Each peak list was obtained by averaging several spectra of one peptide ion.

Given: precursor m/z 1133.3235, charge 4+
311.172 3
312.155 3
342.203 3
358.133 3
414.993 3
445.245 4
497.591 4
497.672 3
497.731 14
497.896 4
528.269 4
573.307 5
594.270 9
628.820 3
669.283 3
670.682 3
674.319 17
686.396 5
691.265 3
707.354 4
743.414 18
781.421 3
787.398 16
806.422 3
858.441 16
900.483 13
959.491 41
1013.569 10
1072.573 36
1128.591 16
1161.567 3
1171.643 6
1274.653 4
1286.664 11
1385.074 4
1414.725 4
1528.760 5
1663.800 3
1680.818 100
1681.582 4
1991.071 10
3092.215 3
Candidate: SGWQGYWIDAASSLRMKDDAIIILDPVNQDVITDGLNNGIR
Match probability: 0.90
Modified residues: none; Monoisotopic mass: 4529.2649 Da; Matched intensity: 38%; Bond coverage: 10 of 40; Source protein: Aspartate-semialdehyde dehydrogenase (asd, P0A9Q9); Location: 88-128; Taxon: Escherichia coli
Fragment annotation:
int PVN	311.17
int DPV	312.16
int ILD	342.20
int NQD	358.13
y10-NH3^2	528.27
y5	573.31
y6	686.40
y7	743.41
y8	858.44
y9	959.49
y10	1072.57
y11	1171.64
y12	1286.66
y13	1414.73
y14	1528.76

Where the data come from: Species sampled: Escherichia coli. Precursors were fragmented using HCD.